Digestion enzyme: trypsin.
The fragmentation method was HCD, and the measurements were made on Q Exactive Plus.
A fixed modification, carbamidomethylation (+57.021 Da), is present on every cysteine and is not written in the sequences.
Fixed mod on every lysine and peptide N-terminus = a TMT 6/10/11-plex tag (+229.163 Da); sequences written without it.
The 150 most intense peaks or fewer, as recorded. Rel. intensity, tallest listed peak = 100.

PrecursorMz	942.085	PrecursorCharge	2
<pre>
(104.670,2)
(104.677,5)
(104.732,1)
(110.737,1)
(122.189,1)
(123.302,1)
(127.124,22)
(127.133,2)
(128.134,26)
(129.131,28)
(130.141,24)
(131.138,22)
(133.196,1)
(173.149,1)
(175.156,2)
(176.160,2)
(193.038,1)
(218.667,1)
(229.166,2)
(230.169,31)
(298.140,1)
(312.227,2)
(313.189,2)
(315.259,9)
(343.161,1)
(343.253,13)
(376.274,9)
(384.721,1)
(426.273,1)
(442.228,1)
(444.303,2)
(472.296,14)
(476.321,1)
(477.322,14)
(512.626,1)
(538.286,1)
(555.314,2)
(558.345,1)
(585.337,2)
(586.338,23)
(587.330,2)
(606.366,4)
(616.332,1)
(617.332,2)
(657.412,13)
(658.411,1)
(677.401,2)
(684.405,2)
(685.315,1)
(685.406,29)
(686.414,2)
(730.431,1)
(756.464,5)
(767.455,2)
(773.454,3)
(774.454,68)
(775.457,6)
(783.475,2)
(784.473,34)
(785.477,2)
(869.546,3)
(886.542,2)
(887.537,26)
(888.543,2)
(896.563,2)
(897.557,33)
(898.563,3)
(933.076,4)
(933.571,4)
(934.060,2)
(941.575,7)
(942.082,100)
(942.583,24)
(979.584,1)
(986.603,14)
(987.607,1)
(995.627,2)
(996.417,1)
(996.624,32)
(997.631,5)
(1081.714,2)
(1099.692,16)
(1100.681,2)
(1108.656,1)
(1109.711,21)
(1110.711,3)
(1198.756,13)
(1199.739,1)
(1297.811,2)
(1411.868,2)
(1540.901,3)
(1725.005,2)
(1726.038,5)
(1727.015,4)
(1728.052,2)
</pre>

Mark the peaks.
376.27 y(1), 477.32 y(2), 606.37 y(3), 677.40 y(4), 774.45 y(5), 887.54 y(6), 986.60 y(7), 1099.69 y(8), 1198.76 y(9), 1411.87 y(11), 1540.90 y(12), 343.25 b(1), 472.30 b(2), 586.34 b(3), 685.41 b(4), 784.47 b(5), 897.56 b(6), 996.62 b(7), 1109.71 b(8), 767.46 b(5)-17, 315.26 a(1), 444.30 a(2), 558.35 a(3), 657.41 a(4), 1081.71 a(8), 933.08 parent-18(2+), 942.08 parent(2+), 298.14 internal PAE, 312.23 internal VVL, 343.16 internal ENV, 426.27 internal NVVL, 442.23 internal ENVV, 230.17 intact tag, 127.12 reporter ion, 127.13 reporter ion, 128.13 reporter ion, 129.13 reporter ion, 130.14 reporter ion, 131.14 reporter ion, 658.41 a(4) 13C, 686.41 b(4) 13C, 775.46 y(5) 13C, 785.48 b(5) 13C, 888.54 y(6) 13C, 898.56 b(6) 13C, 933.57 parent-18(2+) 13C, 942.58 parent(2+) 13C, 987.61 y(7) 13C, 997.63 b(7) 13C, 1110.71 b(8) 13C

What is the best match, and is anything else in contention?
IENVVLVIPAETK
Probability: 99%

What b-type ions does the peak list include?
b1, b2, b3, b4, b5, b6, b7 and b8.

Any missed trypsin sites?
Missed sites: 0.